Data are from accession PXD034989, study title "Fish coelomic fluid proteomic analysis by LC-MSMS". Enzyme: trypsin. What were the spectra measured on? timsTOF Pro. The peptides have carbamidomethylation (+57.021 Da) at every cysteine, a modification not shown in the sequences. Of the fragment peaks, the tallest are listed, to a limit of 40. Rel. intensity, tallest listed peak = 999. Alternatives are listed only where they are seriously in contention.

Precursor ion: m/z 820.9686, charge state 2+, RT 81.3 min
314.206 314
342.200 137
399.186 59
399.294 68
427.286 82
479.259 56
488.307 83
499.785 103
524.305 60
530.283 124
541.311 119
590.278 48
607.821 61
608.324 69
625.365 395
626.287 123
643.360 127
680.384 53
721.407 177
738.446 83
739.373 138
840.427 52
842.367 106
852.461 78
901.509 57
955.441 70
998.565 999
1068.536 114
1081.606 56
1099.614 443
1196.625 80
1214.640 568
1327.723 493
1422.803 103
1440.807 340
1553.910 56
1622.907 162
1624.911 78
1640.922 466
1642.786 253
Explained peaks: 488.307 y4+, 625.365 y5+ +H, 738.446 y6+ +I, 901.509 y7+ +Y, 998.565 y8+ +P, 499.785 y8++, 1099.614 y9+ +T, 1214.640 y10+ +D, 607.821 y10++, 1327.723 y11+ +I, 1440.807 y12+ +L, 314.206 b3+ +SLL, 427.286 b4+ +I, 643.360 b6+ +DT, 1081.606 y9-H2O+, 541.311 y9-H2O++, 1196.625 y10-H2O+, 1422.803 y12-H2O+, 524.305 b5-H2O+, 399.294 a4+, 1640.922 prec+, 342.200 int LID, 479.259 int IHDI, 626.287 int PYIHD, 739.373 int PYIHDI, 608.324 y10++ isotope
Proposed sequence: SLLIDTPYIHDILK (99%)
Formula: C77H125N17O22
Error: +2.5 ppm
Backbone bonds with an ion: 9 of 13
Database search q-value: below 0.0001
Order not fixed by the main ion series: S1-L2, D11-K14